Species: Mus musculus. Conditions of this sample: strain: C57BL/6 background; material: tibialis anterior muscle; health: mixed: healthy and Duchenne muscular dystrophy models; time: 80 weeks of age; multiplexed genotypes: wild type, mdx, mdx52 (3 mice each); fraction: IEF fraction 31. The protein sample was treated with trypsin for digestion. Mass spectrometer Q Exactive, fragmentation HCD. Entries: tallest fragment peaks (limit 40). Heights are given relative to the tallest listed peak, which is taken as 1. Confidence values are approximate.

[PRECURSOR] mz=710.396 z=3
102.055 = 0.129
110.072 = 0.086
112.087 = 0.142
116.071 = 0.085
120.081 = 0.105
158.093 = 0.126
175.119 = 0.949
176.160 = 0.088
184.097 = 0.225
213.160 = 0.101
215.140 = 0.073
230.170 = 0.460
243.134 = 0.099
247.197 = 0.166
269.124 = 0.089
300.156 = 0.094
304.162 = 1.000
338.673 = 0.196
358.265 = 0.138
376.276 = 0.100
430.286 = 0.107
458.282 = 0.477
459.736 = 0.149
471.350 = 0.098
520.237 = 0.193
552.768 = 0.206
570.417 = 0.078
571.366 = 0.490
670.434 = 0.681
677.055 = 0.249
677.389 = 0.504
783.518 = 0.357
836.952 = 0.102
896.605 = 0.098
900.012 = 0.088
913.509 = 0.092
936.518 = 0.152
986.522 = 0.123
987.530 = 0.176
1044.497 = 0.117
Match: [TMT6plex]-K[Succinyl]LVILEGELERSEER
How sure: fairly confident, 90%
Competing matches: n/a
Mods: a TMT 6/10/11-plex tag on the N-terminus and succinylation on K1; Protein match: Tropomyosin beta chain (Tpm2, P58774); Taxon: Mus musculus; Measured neutral mass: 2128.166 Da
Assigned peaks:
102.055 = 0.129 [imm E]
110.072 = 0.086 [unknown]
112.087 = 0.142 [imm R-NH3]
116.071 = 0.085 [unknown]
120.081 = 0.105 [unknown]
158.093 = 0.126 [y1-NH3+]
175.119 = 0.949 [y1+]
176.160 = 0.088 [unknown]
184.097 = 0.225 [unknown]
213.160 = 0.101 [int(LV)]
215.140 = 0.073 [int(LE-CO)]
230.170 = 0.460 [whole tag]
243.134 = 0.099 [int(LE)]
247.197 = 0.166 [unknown]
269.124 = 0.089 [unknown]
300.156 = 0.094 [int(LEG)]
304.162 = 1.000 [y2+]
338.673 = 0.196 [y5++]
358.265 = 0.138 [unknown]
376.276 = 0.100 [unknown]
430.286 = 0.107 [a1+]
458.282 = 0.477 [b1+]
459.736 = 0.149 [y7++]
471.350 = 0.098 [unknown]
520.237 = 0.193 [y4+]
552.768 = 0.206 [y9++]
570.417 = 0.078 [unknown]
571.366 = 0.490 [b2+]
670.434 = 0.681 [b3+]
677.055 = 0.249 [unknown]
677.389 = 0.504 [unknown]
783.518 = 0.357 [b4+]
836.952 = 0.102 [unknown]
896.605 = 0.098 [b5+]
900.012 = 0.088 [unknown]
913.509 = 0.092 [b13++]
936.518 = 0.152 [unknown]
986.522 = 0.123 [unknown]
987.530 = 0.176 [unknown]
1044.497 = 0.117 [unknown]